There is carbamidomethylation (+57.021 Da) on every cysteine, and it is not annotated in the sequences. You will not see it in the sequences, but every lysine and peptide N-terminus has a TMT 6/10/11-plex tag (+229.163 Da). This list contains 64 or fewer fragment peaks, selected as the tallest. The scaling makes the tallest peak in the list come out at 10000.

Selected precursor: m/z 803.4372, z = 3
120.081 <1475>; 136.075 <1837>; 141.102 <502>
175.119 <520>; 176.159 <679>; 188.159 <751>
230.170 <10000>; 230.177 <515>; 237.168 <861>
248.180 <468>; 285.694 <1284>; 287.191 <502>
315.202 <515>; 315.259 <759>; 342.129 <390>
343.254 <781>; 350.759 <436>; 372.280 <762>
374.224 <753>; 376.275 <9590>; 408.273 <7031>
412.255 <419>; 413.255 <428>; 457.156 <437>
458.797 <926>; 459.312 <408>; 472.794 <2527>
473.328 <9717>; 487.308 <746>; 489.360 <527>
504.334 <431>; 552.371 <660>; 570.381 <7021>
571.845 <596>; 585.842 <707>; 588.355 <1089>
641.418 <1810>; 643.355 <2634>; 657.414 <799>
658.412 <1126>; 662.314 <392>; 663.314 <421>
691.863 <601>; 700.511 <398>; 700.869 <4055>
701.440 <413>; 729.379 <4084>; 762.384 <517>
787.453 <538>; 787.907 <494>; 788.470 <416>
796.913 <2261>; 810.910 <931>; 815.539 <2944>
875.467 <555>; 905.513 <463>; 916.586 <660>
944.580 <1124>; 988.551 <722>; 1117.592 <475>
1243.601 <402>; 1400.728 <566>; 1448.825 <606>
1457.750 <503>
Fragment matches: 120.08 [immonium F] | 136.08 [immonium Y] | 230.17 [whole tag] | 237.17 [y2^2+] | 285.69 [y3^2+] | 315.26 [a1] | 342.13 [int DEP] | 343.25 [b1] | 350.76 [b2^2+] | 376.28 [y1] | 408.27 [b3^2+] | 457.16 [int PEDD] | 472.79 [b4^2+] | 473.33 [y2] | 552.37 [y3-H2O] | 570.38 [y3] | 585.84 [b6^2+] | 641.42 [y4] | 643.36 [b7^2+] | 691.86 [b8-H2O^2+] | 700.51 [b2] | 700.87 [b8^2+] | 729.38 [b9^2+] | 810.91 [b10^2+] | 815.54 [b3] | 916.59 [a4] | 944.58 [b4] | 1400.73 [b8] | 1457.75 [b9]
Putative peptide: IKDEPEDDGYFAPPK
Reliability: near certain, 99%
Competing matches: none close
Modifications: only the fixed ones
Calculated mass: 2407.2880 Da
Share of listed intensity explained: 77%
Bonds covered: 13 of 14
Protein match: DNA topoisomerase I (TOP1, A0A0B8RT23)
Position in protein: 118-132
Protein's organism: Sus scrofa
Neutral mass: 2407.290 Da
Order taken from the database: P5-E6

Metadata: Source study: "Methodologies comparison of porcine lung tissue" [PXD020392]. The sample comes from Sus scrofa domesticus. The sample: material: lung tissue; tmt mix: control and hydrogen sulfide inhalation lung samples; fraction: fraction 4. Protease for the digest: trypsin. Acquired on Orbitrap Fusion Lumos with HCD.